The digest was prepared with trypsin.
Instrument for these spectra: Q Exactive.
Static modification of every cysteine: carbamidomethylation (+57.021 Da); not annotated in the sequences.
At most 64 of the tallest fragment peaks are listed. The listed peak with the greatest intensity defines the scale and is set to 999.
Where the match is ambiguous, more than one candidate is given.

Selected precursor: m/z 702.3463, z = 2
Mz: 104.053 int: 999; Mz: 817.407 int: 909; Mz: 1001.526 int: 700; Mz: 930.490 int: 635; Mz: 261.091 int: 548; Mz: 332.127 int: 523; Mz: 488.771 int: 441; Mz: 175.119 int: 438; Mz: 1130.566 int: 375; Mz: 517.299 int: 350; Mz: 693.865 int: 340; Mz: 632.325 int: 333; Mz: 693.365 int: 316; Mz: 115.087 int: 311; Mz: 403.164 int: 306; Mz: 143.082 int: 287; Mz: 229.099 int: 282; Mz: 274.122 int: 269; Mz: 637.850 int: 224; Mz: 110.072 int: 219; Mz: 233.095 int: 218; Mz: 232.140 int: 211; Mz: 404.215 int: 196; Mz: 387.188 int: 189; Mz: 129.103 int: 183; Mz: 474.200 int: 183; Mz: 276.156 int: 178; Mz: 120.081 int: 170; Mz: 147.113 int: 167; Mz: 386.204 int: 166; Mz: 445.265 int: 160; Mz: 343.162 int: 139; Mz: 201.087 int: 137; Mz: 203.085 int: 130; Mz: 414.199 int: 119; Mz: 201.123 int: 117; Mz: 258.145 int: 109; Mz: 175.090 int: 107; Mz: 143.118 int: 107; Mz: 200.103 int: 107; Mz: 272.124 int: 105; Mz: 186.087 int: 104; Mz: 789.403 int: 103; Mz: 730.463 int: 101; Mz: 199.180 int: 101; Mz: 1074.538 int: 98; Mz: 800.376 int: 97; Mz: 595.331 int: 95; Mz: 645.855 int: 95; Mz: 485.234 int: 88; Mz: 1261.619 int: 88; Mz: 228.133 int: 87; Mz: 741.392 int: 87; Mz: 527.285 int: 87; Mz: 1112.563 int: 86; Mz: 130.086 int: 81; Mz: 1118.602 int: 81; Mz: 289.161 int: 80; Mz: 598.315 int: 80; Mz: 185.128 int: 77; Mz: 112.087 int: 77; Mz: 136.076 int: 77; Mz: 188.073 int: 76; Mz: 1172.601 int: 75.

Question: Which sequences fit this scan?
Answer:
1. AAMEALNADLQEK: very strong

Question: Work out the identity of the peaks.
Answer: 104.053 [imm. M] | 115.087 [a2] | 129.103 [y1-H2O] | 130.086 [y1-NH3] | 143.082 [b2] | 147.113 [y1] | 175.090 [AM-CO internal] | 185.128 [AL internal] | 186.087 [NA internal] | 201.087 [EA internal] | 203.085 [AM internal] | 228.133 [LN internal] | 233.095 [ME-CO internal] | 258.145 [y2-H2O] | 261.091 [ME internal] | 274.122 [b3] | 276.156 [y2] | 332.127 [AME internal] | 386.204 [y3-H2O] | 387.188 [y3-NH3] | 403.164 [b4] | 404.215 [y3] | 414.199 [LNAD internal] | 474.200 [b5] | 517.299 [y4] | 632.325 [y5] | 800.376 [y7-NH3] | 817.407 [y7] | 930.490 [y8] | 1001.526 [y9] | 1112.563 [y10-H2O] | 1130.566 [y10] | 1261.619 [y11]

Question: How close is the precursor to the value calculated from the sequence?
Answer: The calculated value is m/z 702.3454, and the resulting error is +1.3 ppm.

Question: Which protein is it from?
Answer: Adenylate cyclase (FRAAL0057, Q0RUJ9), residues 113 to 125.

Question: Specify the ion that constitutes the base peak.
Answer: m/z 104.053 is identified as imm. M, representing the immonium ion of methionine.